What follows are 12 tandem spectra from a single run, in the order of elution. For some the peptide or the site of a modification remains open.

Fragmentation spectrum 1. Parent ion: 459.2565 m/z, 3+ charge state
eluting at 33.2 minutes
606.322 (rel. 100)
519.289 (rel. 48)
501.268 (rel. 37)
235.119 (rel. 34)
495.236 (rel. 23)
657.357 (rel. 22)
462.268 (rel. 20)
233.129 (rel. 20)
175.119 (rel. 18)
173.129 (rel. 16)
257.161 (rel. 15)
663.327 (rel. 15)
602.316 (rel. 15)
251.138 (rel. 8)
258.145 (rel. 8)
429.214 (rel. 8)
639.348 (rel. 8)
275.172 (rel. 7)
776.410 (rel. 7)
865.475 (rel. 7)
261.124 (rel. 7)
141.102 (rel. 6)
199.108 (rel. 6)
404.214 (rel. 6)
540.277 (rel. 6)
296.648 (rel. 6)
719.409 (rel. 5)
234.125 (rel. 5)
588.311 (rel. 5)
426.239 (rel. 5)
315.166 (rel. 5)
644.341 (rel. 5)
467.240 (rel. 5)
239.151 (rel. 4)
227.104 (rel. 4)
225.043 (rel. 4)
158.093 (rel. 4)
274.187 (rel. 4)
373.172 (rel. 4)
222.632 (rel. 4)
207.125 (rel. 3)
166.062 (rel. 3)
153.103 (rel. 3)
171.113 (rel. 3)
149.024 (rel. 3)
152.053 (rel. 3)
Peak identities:
175.119  y1 +R
274.187  y2 +V
462.268  y4 +ST
519.289  y5 +G
606.322  y6 +S
719.409  y7 +I
315.166  b2 +[+57.0215]-KE
657.357  b6
501.268  b10 2+
158.093  y1-NH3
257.161  y2-NH3
222.632  y4-H2O 2+
588.311  y6-H2O
199.108  b3-NH3 2+
639.348  b6-H2O
258.145  internal ISG
Rank 1: [+57.0215]-KEVGVSISGSTVR (prob. 65%) or another sequence or form (prob. 35%)

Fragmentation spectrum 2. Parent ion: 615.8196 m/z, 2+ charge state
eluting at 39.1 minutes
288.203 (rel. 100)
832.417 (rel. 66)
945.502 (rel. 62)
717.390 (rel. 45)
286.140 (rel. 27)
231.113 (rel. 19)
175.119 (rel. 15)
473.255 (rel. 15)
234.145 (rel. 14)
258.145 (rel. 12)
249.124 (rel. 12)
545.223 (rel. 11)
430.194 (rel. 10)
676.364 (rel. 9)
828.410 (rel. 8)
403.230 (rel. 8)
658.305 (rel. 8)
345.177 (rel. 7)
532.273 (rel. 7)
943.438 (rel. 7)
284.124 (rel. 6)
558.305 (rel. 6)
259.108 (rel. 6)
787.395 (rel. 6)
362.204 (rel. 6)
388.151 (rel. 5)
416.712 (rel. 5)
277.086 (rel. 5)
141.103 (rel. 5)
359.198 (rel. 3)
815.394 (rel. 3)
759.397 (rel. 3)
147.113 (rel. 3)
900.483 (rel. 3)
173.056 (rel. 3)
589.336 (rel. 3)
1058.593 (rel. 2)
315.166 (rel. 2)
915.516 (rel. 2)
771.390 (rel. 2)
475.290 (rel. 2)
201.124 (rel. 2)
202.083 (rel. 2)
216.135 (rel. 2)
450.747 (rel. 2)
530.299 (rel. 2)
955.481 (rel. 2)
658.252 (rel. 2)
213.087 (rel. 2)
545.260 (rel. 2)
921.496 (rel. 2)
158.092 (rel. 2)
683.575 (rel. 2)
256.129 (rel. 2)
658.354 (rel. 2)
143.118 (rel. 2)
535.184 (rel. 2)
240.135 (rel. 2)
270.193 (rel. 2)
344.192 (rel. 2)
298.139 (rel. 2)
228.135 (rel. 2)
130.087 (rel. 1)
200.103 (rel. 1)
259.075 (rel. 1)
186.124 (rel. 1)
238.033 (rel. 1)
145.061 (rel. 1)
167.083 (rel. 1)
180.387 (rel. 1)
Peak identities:
175.119  y1 +R
288.203  y2 +L
403.230  y3 +D
532.273  y4 +E
717.390  y5 +K[+57.0215]
359.198  y5 2+
832.417  y6 +D
416.712  y6 2+
945.502  y7 +I
473.255  y7 2+
1058.593  y8 +I
558.305  y9 2+ +G
173.056  b2 +DG
286.140  b3 +I
828.410  b7
943.438  b8 +D
158.092  y1-NH3
270.193  y2-H2O
815.394  y6-NH3
145.061  a2
258.145  a3
315.166  internal K[+57.0215]E
430.194  internal DK[+57.0215]E
545.223  internal DK[+57.0215]ED
Rank 1: DGIIDK[+57.0215]EDLR (prob. 70%) or another sequence or form (prob. 30%)

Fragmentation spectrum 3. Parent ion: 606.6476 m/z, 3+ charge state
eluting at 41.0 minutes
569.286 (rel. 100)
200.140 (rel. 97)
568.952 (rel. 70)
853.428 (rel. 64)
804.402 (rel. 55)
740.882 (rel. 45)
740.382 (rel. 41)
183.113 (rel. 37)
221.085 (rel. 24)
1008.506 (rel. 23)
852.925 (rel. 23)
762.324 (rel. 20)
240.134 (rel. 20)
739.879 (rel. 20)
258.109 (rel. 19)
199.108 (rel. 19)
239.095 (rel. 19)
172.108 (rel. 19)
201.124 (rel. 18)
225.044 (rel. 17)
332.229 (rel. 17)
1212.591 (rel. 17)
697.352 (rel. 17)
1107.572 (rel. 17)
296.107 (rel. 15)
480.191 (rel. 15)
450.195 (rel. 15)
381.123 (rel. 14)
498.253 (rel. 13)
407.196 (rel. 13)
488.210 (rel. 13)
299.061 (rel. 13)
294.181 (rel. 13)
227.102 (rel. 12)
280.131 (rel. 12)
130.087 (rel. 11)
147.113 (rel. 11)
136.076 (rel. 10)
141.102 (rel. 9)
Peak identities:
147.113  y1 +K
1008.506  y8
1107.572  y9 +V
739.879  y12 2+ +GEK[+57.0215]
804.402  y13 2+ +E
852.925  y14 2+ +P
568.952  y14 3+
130.087  y1-NH3
569.286  y14 3+ iso1
Rank 1: IPEGEK[+57.0215]VDFDDIQKK (prob. 20%) or IPEGE[+57.0215]KVDFDDIQKK (prob. 20%) or another sequence or form (prob. 60%)
These differ only in where the modification sits.

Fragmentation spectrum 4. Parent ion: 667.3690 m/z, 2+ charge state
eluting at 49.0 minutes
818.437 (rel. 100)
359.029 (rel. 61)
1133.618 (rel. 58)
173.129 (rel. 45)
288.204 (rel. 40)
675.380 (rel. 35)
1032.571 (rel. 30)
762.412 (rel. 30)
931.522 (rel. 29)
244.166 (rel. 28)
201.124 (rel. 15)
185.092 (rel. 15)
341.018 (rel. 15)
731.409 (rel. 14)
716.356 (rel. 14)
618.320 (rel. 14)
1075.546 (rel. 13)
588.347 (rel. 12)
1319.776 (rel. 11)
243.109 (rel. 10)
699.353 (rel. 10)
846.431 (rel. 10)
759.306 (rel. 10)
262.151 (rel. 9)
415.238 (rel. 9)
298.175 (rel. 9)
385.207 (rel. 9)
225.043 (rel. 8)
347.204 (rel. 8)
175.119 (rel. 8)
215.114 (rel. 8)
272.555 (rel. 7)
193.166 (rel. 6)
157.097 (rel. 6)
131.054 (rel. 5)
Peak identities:
175.119  y1 +R
262.151  y2 +S
618.320  y5 +K[+27.9949]EA
731.409  y6 +I
818.437  y7 +S
931.522  y8 +L
1032.571  y9 +T
1133.618  y10 +T
201.124  b2 +TV
385.207  b4-H2O
173.129  a2
Rank 1: TVTTLSIK[+27.9949]EASR (prob. 90%)
PTMs: formylation on K8
Molecular formula: C56H100N16O21
Bond coverage: 8 of 11
Order taken from the database: T1-V2, K8-A10

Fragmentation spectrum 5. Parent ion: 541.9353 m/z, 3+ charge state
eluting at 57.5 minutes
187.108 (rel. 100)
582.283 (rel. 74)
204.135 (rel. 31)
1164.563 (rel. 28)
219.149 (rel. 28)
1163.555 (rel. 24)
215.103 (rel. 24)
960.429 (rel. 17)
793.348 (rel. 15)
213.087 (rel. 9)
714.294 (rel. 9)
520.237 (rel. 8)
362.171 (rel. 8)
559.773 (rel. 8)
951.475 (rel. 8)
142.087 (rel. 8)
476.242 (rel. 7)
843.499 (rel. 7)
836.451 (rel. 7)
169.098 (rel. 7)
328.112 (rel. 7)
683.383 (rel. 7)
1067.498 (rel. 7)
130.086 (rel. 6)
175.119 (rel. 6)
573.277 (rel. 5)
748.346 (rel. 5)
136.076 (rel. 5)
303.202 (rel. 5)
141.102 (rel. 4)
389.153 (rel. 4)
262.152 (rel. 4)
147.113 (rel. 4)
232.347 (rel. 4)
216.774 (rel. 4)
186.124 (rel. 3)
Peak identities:
204.135  y1 +K[+57.0215]
303.202  y2 +V
836.451  y6
951.475  y7 +D
476.242  y7 2+
1163.555  y9 +PD
582.283  y9 2+
215.103  b2 +DV
362.171  b3 +F
186.124  y1-H2O
573.277  y9-H2O 2+
187.108  a2
213.087  internal PD
328.112  internal PDD
714.294  internal PDDKEE
1164.563  y9 iso1
Rank 1: DVFVPDDKEEFVK[+57.0215] (prob. 60%) or another sequence or form (prob. 40%)

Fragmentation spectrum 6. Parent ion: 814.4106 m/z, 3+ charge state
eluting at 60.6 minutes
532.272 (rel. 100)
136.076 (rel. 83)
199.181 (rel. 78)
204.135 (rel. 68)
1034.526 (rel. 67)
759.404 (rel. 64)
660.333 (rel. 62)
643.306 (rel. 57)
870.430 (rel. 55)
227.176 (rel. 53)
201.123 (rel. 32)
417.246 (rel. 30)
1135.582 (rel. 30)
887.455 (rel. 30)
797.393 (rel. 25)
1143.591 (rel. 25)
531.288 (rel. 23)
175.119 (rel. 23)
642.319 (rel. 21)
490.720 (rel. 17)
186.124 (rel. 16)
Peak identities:
204.135  y2 +GK
417.246  y4 +NV
532.272  y5 +N[+0.9840]
660.333  y6 +Q
759.404  y7 +V
887.455  y8 +Q
1034.526  y9 +F
1135.582  y10 +T
227.176  b2 +IL
1143.591  b11
186.124  y2-H2O
643.306  y6-NH3
870.430  y8-NH3
199.181  a2
201.123  internal LS
136.076  Y immonium
Rank 1: ILSVEKEDAGTYTFQVQN[+0.9840]NVGK (prob. 80%) or ILSVEKEDAGTYTFQVQNN[+0.9840]VGK (prob. 5%) or another sequence or form (prob. 15%)
These differ only in where the modification sits.

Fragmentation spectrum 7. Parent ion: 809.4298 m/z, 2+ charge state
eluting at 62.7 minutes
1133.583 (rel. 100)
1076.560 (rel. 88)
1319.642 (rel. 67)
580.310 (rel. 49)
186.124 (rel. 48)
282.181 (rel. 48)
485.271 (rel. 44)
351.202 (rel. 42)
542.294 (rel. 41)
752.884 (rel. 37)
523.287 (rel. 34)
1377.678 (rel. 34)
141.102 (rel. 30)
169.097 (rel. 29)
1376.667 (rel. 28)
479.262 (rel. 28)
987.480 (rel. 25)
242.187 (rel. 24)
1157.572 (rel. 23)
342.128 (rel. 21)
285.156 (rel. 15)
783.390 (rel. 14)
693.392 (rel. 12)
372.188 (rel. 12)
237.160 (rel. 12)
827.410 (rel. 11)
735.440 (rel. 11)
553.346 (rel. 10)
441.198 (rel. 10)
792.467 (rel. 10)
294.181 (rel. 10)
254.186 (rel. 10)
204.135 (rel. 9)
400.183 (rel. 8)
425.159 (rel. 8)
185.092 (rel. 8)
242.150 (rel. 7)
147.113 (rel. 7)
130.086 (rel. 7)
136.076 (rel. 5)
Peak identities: none made
Rank 1: unknown

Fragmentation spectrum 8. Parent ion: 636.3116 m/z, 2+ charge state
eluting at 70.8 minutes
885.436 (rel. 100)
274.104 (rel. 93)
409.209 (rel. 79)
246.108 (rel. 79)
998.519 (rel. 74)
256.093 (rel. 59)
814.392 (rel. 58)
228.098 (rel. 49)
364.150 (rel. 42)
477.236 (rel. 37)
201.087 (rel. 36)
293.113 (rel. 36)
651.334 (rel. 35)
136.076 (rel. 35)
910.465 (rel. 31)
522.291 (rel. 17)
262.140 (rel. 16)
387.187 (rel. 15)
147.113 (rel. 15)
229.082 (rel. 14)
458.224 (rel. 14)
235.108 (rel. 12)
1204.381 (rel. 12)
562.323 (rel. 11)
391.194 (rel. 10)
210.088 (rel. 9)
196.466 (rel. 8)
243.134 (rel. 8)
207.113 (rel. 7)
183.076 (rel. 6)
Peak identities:
147.113  y1 +K
262.140  y2 +D
409.209  y3 +F
522.291  y4 +I
651.334  y5 +E
814.392  y6 +Y
885.436  y7 +A
998.519  y8 +L
274.104  b2 +[+57.0215]-SE
387.187  b3 +L
458.224  b4 +A
391.194  y3-H2O
256.093  b2-H2O
246.108  a2
207.113  internal AY-CO
235.108  internal AY
243.134  internal EL
293.113  internal YE
364.150  internal AYE
477.236  internal ELAY
136.076  Y immonium
Rank 1: [+57.0215]-SELAYEIFDK (prob. 70%) or another sequence or form (prob. 30%)

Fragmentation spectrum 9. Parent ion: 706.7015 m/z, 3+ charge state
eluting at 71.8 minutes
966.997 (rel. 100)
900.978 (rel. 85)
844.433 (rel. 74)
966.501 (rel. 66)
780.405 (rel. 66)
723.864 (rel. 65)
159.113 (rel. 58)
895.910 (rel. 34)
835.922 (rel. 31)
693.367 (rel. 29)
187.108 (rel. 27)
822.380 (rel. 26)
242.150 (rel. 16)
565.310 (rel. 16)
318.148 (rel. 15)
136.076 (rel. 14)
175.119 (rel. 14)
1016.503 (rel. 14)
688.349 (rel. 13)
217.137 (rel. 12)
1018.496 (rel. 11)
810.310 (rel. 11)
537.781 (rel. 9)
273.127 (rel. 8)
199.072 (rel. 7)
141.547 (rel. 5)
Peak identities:
175.119  y1 +R
537.781  y8 2+
688.349  y11 2+ +ATE
723.864  y12 2+ +A
780.405  y13 2+ +I
844.433  y14 2+ +Q
900.978  y15 2+ +L
966.501  y16 2+ +M
187.108  b2 +SV
318.148  b3 +M
835.922  y14-NH3 2+
159.113  a2
242.150  internal LQ
966.997  y16 2+ iso1
Rank 1: SVMLQIAATELEK[+27.9949]EESRR (prob. 30%) or another sequence or form (prob. 70%)

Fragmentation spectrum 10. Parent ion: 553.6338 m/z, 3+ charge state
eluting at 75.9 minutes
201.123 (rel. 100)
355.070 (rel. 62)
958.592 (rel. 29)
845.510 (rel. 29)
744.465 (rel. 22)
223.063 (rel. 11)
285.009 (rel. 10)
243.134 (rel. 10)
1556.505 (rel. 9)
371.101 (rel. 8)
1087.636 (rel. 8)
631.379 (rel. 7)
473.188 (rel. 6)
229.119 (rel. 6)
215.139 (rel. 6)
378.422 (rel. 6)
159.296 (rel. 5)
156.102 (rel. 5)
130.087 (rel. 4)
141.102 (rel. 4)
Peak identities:
631.379  y5
744.465  y6 +L
845.510  y7 +T
958.592  y8 +L
1087.636  y9 +E
229.119  b2 +DI
130.087  y1-NH3
201.123  a2
215.139  internal LT
243.134  internal LE
473.188  internal DDLE
Rank 1: DIDDLELTLAK[+57.0215]VEK (prob. 20%) or DIDDLELTLAKVE[+57.0215]K (prob. 20%) or another sequence or form (prob. 60%)
These differ only in where the modification sits.

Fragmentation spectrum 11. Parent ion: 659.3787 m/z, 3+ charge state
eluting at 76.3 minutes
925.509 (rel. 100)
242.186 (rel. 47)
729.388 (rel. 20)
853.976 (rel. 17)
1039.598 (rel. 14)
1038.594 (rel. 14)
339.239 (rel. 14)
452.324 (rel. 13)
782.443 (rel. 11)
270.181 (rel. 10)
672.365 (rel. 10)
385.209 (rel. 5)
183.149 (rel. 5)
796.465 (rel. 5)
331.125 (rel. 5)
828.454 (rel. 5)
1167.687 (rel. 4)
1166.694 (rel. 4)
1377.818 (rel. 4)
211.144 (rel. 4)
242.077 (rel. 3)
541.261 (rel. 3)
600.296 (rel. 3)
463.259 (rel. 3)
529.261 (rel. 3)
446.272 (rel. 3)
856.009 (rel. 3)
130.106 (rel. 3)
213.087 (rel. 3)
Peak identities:
446.272  y4
672.365  y6 +PE
729.388  y7 +G
828.454  y8 +V
925.509  y9 +P
463.259  y9 2+
1038.594  y10 +I
1166.694  y11 +K
796.465  y16 2+
853.976  y17 2+ +D
270.181  b2 +[+57.0215]-VL
385.209  b3 +D
529.261  b5 +SG
600.296  b6 +A
242.186  a2
183.149  internal PI-CO
211.144  internal PI
331.125  internal DSGA
339.239  internal PIK
452.324  internal PIKI
1039.598  y10 iso1
1167.687  y11 iso1
Rank 1: [+57.0215]-VLDSGAPIKIPVGPETLGR (prob. 70%) or another sequence or form (prob. 30%)

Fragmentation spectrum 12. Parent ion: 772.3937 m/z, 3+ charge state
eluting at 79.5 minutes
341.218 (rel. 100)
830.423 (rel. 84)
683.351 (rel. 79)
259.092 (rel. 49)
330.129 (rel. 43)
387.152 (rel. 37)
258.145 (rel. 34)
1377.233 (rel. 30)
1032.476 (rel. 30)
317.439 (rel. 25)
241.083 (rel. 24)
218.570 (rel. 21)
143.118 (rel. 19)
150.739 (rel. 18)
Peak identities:
341.218  y3 +PPK
683.351  y6 +PMN
830.423  y7 +F
259.092  b2 +[+27.9949]-TE
330.129  b3 +A
387.152  b4 +G
241.083  b2-H2O
258.145  internal KE
Rank 1: [+27.9949]-TEAGATLTVKEDQIFPMNPPK (prob. 40%) or another sequence or form (prob. 60%)

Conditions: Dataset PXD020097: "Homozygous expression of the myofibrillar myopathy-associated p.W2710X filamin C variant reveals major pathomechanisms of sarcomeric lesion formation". The sample originates from Mus musculus. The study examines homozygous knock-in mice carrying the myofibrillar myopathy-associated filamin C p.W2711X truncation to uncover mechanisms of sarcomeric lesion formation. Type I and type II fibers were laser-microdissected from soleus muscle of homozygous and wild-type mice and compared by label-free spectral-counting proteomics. Sample details: material: soleus muscle fiber sarcoplasm, laser-microdissected; extract: tryptic digest. The proteins were cleaved with trypsin. For these measurements the instrument was Q Exactive.